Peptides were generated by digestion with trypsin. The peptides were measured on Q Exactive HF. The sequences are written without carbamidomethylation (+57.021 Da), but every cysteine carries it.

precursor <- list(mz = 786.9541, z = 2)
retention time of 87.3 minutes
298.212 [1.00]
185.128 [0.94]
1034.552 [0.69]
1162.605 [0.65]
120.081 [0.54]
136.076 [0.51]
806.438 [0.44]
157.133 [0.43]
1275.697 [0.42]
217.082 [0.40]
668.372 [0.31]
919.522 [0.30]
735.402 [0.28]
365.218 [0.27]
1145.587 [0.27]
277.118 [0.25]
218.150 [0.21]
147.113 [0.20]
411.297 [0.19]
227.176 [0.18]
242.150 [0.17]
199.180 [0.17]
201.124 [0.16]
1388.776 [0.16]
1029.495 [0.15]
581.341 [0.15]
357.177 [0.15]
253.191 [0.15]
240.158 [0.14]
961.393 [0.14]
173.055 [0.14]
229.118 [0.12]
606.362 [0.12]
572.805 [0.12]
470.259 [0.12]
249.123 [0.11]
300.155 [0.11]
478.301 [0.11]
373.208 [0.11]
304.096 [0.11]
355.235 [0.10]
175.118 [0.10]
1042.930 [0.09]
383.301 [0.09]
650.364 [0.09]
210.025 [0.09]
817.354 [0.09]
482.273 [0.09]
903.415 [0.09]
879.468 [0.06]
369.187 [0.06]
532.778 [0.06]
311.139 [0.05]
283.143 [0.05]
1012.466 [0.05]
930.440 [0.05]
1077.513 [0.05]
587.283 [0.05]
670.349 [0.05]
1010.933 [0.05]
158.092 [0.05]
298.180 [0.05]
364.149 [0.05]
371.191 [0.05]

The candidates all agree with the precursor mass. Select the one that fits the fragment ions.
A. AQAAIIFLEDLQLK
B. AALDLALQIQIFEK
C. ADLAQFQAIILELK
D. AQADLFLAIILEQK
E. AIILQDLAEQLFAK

Answer: E

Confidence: almost certain
Peak assignments: 298.212 b3 | 185.128 b2 | 1034.552 y9 | 1162.605 y10 | 120.081 F immonium | 806.438 y7 | 157.133 a2 | 1275.697 y11 | 919.522 y8 | 735.402 y6 | 365.218 y3 | 1145.587 y10-NH3 | 218.150 y2 | 147.113 y1 | 411.297 b4 | 227.176 internal II | 242.150 internal LQ | 199.180 internal II-CO | 201.124 y2-NH3 | 1388.776 y12 | 357.177 internal LQD | 229.118 internal DL | 606.362 y5 | 572.805 y10-H2O++ | 470.259 internal ILQD | 300.155 internal DLA | 478.301 y4 | 355.235 internal ILQ | 383.301 a4 | 371.191 internal EQL
Likely also present: DENANLVVAQLLFLEAEDPEK, 3+, precursor 786.40. Ions: 373.208 y3 | 817.354 y7 | 930.440 y8 | 1077.513 y9